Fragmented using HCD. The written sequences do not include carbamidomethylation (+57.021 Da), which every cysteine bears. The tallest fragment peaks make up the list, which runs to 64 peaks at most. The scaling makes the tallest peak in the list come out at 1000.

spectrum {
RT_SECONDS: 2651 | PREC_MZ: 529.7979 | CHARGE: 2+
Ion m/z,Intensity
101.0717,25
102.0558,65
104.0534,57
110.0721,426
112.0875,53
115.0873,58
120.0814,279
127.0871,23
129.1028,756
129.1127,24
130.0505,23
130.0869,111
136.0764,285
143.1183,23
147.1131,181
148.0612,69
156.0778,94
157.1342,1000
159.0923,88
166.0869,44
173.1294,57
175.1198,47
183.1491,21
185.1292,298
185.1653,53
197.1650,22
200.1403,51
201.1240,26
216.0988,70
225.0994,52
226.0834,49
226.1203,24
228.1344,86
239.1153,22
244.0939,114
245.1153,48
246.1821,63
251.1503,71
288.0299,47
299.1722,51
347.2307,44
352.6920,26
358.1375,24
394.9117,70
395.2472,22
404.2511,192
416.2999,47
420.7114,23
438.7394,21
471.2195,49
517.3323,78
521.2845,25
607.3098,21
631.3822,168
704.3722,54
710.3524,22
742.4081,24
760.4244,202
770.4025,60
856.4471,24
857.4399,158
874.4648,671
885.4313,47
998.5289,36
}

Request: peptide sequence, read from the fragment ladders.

Since the precursor at m/z 529.7979 has charge 2+, its neutral mass is 1057.581 Da.

y ladder as read from the C-terminus, with water plus a proton (19.018) as the base:
y1 147.1131: +128.0953 = K
y2 246.1821: +99.0690 = V
y3 347.2307: +101.0486 = T
y4 404.2511: +57.0204 = G
y5 517.3323: +113.0812 = L/I
y6 631.3822: +114.0499 = N
y7 760.4244: +129.0422 = E
y8 874.4648: +114.0404 = N
From the last y ion to the intact peptide (MH+): 184.12 = tentatively A + L/I, order unknown

b series | from N-terminus | start H+ (1.007):
b2 185.1292: +184.1219 = tentatively A + L/I, order unknown
b3 299.1722: +114.0430 = N

So far the sequence reads <gap 184.1219>NENLGTVK, with masses in place of the unread parts. Each L may be isoleucine.

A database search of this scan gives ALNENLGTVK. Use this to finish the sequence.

- AL: calculated 184.121, observed 184.1219
The peptide's calculated mass is 1057.577 Da.

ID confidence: 0.99
Assigned peaks:
Imm-E 102.0558
y1-H2O 129.1028
y1-NH3 130.0869
y1 147.1131
a2 157.1342
internal TV-CO 173.1294
b2 185.1292
internal LN-CO 200.1403
internal TV 201.1240
internal NE-CO 216.0988
internal NE-H2O 226.0834
internal LN 228.1344
internal NE 244.0939
y2 246.1821
b3 299.1722
y3 347.2307
internal NEN 358.1375
y4 404.2511
internal LNEN 471.2195
y5 517.3323
parent-NH3++ 521.2845
y6 631.3822
y7-H2O 742.4081
y7 760.4244
y8-H2O 856.4471
y8-NH3 857.4399
y8 874.4648